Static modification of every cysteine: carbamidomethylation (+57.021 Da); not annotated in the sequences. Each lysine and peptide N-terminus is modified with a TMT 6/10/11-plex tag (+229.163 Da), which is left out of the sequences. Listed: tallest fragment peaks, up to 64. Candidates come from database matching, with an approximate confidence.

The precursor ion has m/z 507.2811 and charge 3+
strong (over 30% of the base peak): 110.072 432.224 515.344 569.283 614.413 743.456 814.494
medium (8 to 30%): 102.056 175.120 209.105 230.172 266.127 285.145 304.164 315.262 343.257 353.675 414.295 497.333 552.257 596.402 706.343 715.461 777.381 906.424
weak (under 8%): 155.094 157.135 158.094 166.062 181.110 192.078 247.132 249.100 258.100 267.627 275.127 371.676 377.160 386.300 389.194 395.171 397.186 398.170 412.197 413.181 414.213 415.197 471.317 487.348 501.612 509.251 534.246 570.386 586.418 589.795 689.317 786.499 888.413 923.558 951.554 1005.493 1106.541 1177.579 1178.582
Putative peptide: IATVEAHHQER
Reliability: 99%
Molecular formula: C62[13C]4H107N20[15N]O20; Error: +7.2 ppm; Matched intensity: 93%; Bond coverage: 10 of 10; Protein: Rubrerythrin (Dhaf_0382, B8G1S6); Taxon: Desulfitobacterium hafniense
Fragment matches: y(1) at 175.120, y(2) at 304.164, y(3) at 432.224, y(4) at 569.283, y(4)++ at 285.145, y(5) at 706.343, y(5)++ at 353.675, y(6) at 777.381, y(6)++ at 389.194, y(7) at 906.424, y(8) at 1005.493, y(9) at 1106.541, y(10) at 1177.579, b(1) at 343.257, b(2) at 414.295, b(3) at 515.344, b(4) at 614.413, b(5) at 743.456, b(6) at 814.494, b(7) at 951.554, y(1)-NH3 at 158.094, y(3)-H2O at 414.213, y(3)-NH3 at 415.197, y(4)-NH3 at 552.257, y(5)-NH3 at 689.317, y(7)-H2O at 888.413, b(3)-H2O at 497.333, b(4)-H2O at 596.402, a(1) at 315.262, a(2) at 386.300, a(3) at 487.348, a(4) at 586.418, a(5) at 715.461, a(6) at 786.499, a(7) at 923.558, internal AH-CO at 181.110, internal AH at 209.105, internal HH-CO at 247.132, internal HQ at 266.127, internal HH at 275.127, internal HQE-H2O at 377.160, internal HQE at 395.171, E immonium at 102.056, H immonium at 110.072, whole tag at 230.172, y(10) M+1 at 1178.582

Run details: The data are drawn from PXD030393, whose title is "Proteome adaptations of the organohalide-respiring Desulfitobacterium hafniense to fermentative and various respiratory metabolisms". Species of origin: Desulfitobacterium hafniense DCB-2. Recorded for this sample: strain: DCB-2; material: cells; extract: OFF-Gel peptide fraction; fraction: 08. The sample was digested using trypsin. The measurements used Orbitrap Fusion Lumos as the mass spectrometer and HCD for fragmentation.